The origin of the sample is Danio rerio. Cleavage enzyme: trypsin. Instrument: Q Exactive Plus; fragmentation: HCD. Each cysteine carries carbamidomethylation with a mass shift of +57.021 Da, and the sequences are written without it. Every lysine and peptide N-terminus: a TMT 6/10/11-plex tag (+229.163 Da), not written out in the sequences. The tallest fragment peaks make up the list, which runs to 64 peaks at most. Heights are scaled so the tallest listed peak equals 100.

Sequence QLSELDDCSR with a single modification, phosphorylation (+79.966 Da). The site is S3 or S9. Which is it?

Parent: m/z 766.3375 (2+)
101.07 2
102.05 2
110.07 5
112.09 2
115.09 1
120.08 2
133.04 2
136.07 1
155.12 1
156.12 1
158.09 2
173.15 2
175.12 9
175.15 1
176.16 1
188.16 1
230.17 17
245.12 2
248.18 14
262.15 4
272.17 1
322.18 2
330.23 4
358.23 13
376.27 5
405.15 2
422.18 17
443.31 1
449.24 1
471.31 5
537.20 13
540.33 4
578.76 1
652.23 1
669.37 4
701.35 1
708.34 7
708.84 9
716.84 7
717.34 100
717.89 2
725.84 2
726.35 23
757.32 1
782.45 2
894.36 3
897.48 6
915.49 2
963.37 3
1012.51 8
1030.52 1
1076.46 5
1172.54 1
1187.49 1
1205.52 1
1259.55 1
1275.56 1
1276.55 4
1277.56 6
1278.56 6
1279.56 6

Supporting ion data: y2 at 262.15, y3 at 422.18 and y4 at 537.20. Fit: S3, not S9. The modified site is S3, giving QLS(ph)ELDDCSR.

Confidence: almost certain
Fragment matches: 101.07 -> immonium Q | 102.05 -> immonium E | 112.09 -> immonium R-NH3 | 133.04 -> immonium C(cam) | 158.09 -> y1-NH3 | 175.12 -> y1 | 230.17 -> whole tag | 245.12 -> y2-NH3 | 262.15 -> y2 | 330.23 -> a1 | 358.23 -> b1 | 405.15 -> y3-NH3 | 422.18 -> y3 | 443.31 -> a2 | 471.31 -> b2 | 537.20 -> y4 | 540.33 -> b3-H3PO4 | 652.23 -> y5 | 669.37 -> b4-H3PO4 | 717.34 -> prec-H3PO4^2+ | 757.32 -> prec-H2O^2+ | 782.45 -> b5-H3PO4 | 894.36 -> y7 | 897.48 -> b6-H3PO4 | 963.37 -> y8-H3PO4 | 1012.51 -> b7-H3PO4 | 1076.46 -> y9-H3PO4 | 1172.54 -> b8-H3PO4